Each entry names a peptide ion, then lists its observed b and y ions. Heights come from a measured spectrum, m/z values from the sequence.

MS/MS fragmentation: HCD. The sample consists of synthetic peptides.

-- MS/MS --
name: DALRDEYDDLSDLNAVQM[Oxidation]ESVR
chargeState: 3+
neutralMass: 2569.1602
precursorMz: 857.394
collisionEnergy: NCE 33
peak|MZ|height|label
1|1805.819|24|b16
2|1706.750|26|b15
3|1635.713|27|b14
4|1521.670|63|b13
5|1408.586|616|b12
6|1364.647|52|y12
7|1293.559|131|b11
8|1277.615|51|y11
9|1206.527|261|b10
10|1162.589|22|y10
11|1093.443|999|b9
12|1049.504|320|y9
13|978.416|270|b8
14|935.461|288|y8
15|864.424|389|y7
16|863.389|168|b7
17|853.879|133|b15++
18|765.356|597|y6
19|761.339|48|b13++
20|704.797|34|b12++
21|700.326|189|b6
22|647.283|52|b11++
23|637.297|249|y5
24|603.767|55|b10++
25|571.283|61|b5
26|547.225|158|b9++
27|525.256|20|y9++
28|490.262|138|y4
29|489.712|28|b8++
30|456.257|59|b4
31|432.716|30|y7++
32|383.182|33|y6++
33|361.219|169|y3
34|274.187|70|y2
35|187.071|48|b2
36|175.119|171|y1

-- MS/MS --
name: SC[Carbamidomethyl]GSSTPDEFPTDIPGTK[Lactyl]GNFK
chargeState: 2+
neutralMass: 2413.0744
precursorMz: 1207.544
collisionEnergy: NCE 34
peak|MZ|height|label
1|1834.886|44|y16
2|1493.763|44|y13
3|1346.695|276|y12
4|1249.642|37|y11
5|1148.595|61|y10
6|1033.568|139|y9
7|920.484|999|y8
8|823.431|86|y7
9|766.409|50|y6
10|747.385|19|y13++
11|665.362|117|y5
12|465.246|121|y4
13|408.224|41|y3
14|305.091|109|b3
15|294.181|41|y2
16|147.113|33|y1

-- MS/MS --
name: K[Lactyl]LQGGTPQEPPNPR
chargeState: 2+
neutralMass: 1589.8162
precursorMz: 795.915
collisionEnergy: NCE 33
peak|MZ|height|label
1|1277.623|109|y12
2|1149.565|254|y11
3|1092.543|87|y10
4|1035.522|41|y9
5|934.474|547|y8
6|837.421|48|y7
7|709.363|84|y6
8|657.357|52|b6
9|580.320|999|y5
10|499.287|29|b4
11|483.267|58|y4
12|467.741|42|y8++
13|442.266|218|b3
14|314.207|257|b2
15|272.172|233|y2
16|175.119|134|y1

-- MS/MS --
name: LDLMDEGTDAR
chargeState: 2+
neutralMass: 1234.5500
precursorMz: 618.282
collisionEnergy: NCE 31
peak|MZ|height|label
1|1122.473|183|y10
2|1007.446|233|y9
3|894.362|599|y8
4|763.322|999|y7
5|648.295|428|y6
6|519.252|320|y5
7|504.227|12|y9++
8|473.243|11|b4
9|462.231|54|y4
10|447.685|23|y8++
11|361.183|57|y3
12|342.202|410|b3
13|246.156|545|y2
14|229.118|552|b2
15|175.119|123|y1